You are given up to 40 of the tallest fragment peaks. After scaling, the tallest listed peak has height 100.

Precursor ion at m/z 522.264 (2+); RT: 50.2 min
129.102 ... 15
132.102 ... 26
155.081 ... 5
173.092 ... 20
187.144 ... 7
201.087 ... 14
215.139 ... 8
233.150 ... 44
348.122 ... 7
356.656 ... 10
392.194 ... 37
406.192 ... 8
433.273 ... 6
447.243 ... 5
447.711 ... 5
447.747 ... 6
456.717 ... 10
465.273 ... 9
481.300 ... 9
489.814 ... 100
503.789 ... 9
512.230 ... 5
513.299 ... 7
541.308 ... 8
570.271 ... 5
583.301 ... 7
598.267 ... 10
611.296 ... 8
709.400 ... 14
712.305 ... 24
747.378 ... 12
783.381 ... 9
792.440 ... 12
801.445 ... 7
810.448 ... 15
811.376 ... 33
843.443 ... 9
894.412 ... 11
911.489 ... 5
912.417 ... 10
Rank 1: AEM(ox)LHNVTL
Certainty: 99%
Theoretical neutral mass: 1042.5117 Da
Matched intensity: 49%
Backbone bonds with an ion: 6 of 8
Source protein: Gamma-parvin (PARVG, Q9HBI0)
Location: 269-277
Neutral mass: 1042.513 Da
Fragment matches:
132.10  y1
173.09  a2
201.09  b2
215.14  y2-H2O
233.15  y2
348.12  b3
356.66  b6²⁺
406.19  b7²⁺
447.71  b8-H2O²⁺
456.72  b8²⁺
512.23  M(ox)LHN internal
570.27  a5
598.27  b5
712.31  b6
747.38  b7-CH4SO
783.38  a7
811.38  b7
843.44  y7
894.41  b8-H2O
912.42  b8

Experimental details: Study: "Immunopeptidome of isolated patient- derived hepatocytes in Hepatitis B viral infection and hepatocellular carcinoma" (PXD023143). The biological material was derived from Homo sapiens. The study maps HLA class I peptides presented by primary hepatocytes isolated from liver tissue of patients with HBV infection and/or hepatocellular carcinoma, to find HBV-derived and tumour-associated antigen peptides for immunotherapy. Hepatocytes from tumour-free and tumour tissues were isolated without perfusion, HLA-I complexes were immunoprecipitated, and the eluted peptides were identified by LC-MS/MS. Sample details: extract: HLA-I bound peptides (immunoprecipitation). The peptides were not produced by a protease digestion step. Spectra from Orbitrap Fusion Lumos, fragmentation method HCD.